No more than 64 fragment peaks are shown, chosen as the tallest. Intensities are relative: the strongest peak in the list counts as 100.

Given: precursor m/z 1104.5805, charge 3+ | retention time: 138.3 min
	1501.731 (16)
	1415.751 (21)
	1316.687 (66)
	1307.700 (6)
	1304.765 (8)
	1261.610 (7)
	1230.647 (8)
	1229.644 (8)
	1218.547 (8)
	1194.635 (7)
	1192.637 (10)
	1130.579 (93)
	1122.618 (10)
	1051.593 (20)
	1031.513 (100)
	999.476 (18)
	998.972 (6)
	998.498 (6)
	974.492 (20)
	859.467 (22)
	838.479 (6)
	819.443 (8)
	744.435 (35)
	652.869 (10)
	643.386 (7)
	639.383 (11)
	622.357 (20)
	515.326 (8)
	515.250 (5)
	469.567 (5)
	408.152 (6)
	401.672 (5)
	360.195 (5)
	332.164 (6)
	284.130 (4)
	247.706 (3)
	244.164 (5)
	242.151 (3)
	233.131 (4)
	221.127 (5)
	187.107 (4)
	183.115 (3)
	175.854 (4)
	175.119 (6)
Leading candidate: LGLAANVAQNVASLGGEAM[Oxidation]LVSVVGDDTGANLLR (90%)
Precursor mass error: +0.2 ppm; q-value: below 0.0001; Protein match: D-glycero-beta-D-manno-heptose-7-phosphate kinase (B9G79_14855, A0A1Z3NBA1); Position in protein: 66-99; Organism: Bdellovibrio bacteriovorus; Precursor neutral mass: 3310.720 Da; Order not shown by the fragments: L1-V7, A8-Q9, N10-V11, S13-L20, G29-A30, N31-L33
Peak identities:
- 175.12: y1
- 187.11: internal VS
- 242.15: internal GLA
- 332.16: internal AM[Oxidation]L
- 360.20: internal M[Oxidation]LV
- 515.33: y4
- 622.36: b7-NH3
- 639.38: b7
- 643.39: y6
- 744.44: y7
- 838.48: b9
- 859.47: y8
- 974.49: y9
- 1031.51: y10
- 1051.59: b11
- 1122.62: b12
- 1130.58: y11
- 1192.64: b13-NH3
- 1229.64: y12
- 1230.65: y12+i
- 1316.69: y13
- 1415.75: y14

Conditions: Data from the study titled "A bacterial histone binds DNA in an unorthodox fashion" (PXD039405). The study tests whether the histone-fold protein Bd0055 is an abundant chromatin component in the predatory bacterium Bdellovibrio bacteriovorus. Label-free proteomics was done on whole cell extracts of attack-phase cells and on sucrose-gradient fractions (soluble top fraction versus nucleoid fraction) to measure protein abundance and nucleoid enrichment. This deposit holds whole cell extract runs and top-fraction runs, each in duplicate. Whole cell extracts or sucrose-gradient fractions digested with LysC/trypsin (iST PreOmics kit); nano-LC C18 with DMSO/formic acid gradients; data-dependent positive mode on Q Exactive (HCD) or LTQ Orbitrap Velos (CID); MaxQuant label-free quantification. Conditions of this sample: organism: Bdellovibrio bacteriovorus; material: cells; extract: whole cell extract; method: Q Exactive, HCD, 120 min gradient. Cleavage enzyme: trypsin. For these spectra the fragmentation method was HCD.